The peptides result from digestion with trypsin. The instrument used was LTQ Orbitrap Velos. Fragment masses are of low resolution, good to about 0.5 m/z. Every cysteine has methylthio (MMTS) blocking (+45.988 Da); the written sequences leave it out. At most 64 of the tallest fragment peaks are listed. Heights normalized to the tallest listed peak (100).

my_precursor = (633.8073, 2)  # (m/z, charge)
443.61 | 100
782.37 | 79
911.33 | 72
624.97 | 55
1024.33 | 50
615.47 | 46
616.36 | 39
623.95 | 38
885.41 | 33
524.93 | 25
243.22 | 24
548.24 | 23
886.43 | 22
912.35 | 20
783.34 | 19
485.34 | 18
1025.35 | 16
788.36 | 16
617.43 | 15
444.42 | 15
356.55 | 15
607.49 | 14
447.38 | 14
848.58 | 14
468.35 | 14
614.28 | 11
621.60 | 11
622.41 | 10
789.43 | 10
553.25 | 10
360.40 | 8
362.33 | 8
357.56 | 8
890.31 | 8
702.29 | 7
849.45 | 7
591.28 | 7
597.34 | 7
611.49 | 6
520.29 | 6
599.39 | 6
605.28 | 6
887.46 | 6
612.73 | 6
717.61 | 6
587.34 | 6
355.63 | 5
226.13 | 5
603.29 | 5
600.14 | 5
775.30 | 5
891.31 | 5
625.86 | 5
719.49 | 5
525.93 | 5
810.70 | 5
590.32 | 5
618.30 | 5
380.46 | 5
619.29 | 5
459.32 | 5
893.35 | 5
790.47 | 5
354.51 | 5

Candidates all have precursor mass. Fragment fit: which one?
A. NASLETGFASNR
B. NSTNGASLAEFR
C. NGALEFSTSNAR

C (NGALEFSTSNAR).

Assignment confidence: 99%
Identified fragments:
782.37 y7
911.33 y8
624.97 precursor-H2O++
1024.33 y9
243.22 b3
548.24 y5
912.35 y8 isotope
783.34 y7 isotope
485.34 b5
1025.35 y9 isotope
447.38 y4
468.35 b5-NH3
614.28 b6-H2O
360.40 y3
890.31 b9-NH3
702.29 b7-NH3
226.13 b3-NH3
891.31 b9-NH3 isotope
719.49 b7
893.35 y8-H2O